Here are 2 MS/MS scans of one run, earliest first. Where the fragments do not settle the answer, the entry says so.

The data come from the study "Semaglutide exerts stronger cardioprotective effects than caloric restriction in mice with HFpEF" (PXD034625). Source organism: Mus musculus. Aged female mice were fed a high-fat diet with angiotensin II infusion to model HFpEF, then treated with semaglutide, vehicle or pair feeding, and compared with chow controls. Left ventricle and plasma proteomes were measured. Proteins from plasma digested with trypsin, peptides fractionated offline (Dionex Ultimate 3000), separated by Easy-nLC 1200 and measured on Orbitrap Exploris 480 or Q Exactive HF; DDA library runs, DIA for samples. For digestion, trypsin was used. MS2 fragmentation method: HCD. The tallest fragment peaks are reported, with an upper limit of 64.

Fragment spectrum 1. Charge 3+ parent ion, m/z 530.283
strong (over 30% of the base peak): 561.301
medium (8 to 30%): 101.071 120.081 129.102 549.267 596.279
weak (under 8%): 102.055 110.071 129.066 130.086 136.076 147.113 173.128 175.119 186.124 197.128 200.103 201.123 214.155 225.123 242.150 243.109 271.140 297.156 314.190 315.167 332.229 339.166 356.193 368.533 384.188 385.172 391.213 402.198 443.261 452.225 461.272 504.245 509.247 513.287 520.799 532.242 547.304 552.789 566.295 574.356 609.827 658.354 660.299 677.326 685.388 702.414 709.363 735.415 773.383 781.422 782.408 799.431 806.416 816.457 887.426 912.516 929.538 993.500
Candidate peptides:
1. KGTDFQLN(-nh3)QLEGKK (70%)
2. something else (30%)
Neutral mass: 1587.827 Da
Fragment ions: 101.071 (imm Q), 102.055 (imm E), 120.081 (imm F), 129.102 (y1-H2O), 130.086 (y1-NH3), 147.113 (y1), 186.124 (b2), 297.156 (int(EGK-H2O)), 315.167 (int(EGK)), 332.229 (y3), 339.166 (b6^2), 384.188 (b4-H2O), 385.172 (b4-NH3), 391.213 (y7-H2O^2), 402.198 (b4), 443.261 (y4-H2O), 461.272 (y4), 504.245 (int(DFQL)), 532.242 (b5-NH3), 549.267 (b5), 574.356 (y5), 660.299 (b6-NH3), 677.326 (b6), 685.388 (y6-NH3), 702.414 (y6), 773.383 (b7-NH3), 781.422 (y7-H2O), 782.408 (y7-NH3), 799.431 (y7), 887.426 (b8), 912.516 (y8)

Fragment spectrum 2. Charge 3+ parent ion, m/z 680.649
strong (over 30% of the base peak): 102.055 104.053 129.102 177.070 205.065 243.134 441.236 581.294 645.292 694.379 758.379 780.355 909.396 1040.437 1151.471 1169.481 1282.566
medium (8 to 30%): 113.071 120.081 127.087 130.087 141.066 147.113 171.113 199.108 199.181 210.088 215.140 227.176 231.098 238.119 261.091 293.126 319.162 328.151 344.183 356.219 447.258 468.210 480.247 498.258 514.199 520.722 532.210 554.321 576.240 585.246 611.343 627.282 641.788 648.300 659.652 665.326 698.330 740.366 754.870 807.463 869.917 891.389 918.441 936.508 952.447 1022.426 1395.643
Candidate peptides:
1. M(ox)GPTELLIEMEDW(diox)KGDK (90%)
Calculated monoisotopic mass: 2038.9227 Da | Neutral mass: 2038.925 Da
Fragment ions: 102.055 (imm E), 104.053 (imm M), 129.102 (y1-H2O), 130.087 (y1-NH3), 141.066 (b2-CH4SO), 147.113 (y1), 171.113 (int(PT-CO)), 177.070 (a2), 199.108 (int(PT)), 199.181 (int(LL-CO)), 205.065 (b2), 215.140 (int(EL-CO)), 227.176 (int(LL)), 231.098 (int(TE)), 238.119 (b3-CH4SO), 243.134 (int(EL)), 261.091 (int(EM)), 319.162 (y3), 328.151 (int(PTE)), 344.183 (int(TEL)), 356.219 (int(ELL)), 441.236 (int(PTEL)), 447.258 (y4), 468.210 (b5-CH4SO), 514.199 (b5-H2O), 520.722 (y8^2), 532.210 (b5), 554.321 (int(PTELL)), 576.240 (y9-H2O^2), 581.294 (b6-CH4SO), 585.246 (y9^2), 627.282 (b6-H2O), 641.788 (y10^2), 645.292 (b6), 648.300 (y5-NH3), 665.326 (y5), 694.379 (b7-CH4SO), 698.330 (y11^2), 740.366 (b7-H2O), 754.870 (y12^2), 758.379 (b7), 780.355 (y6), 807.463 (b8-CH4SO), 869.917 (y14^2), 891.389 (y7-H2O), 909.396 (y7), 918.441 (y15^2), 936.508 (b9-CH4SO), 1022.426 (y8-H2O), 1040.437 (y8), 1151.471 (y9-H2O), 1169.481 (y9), 1282.566 (y10), 1395.643 (y11)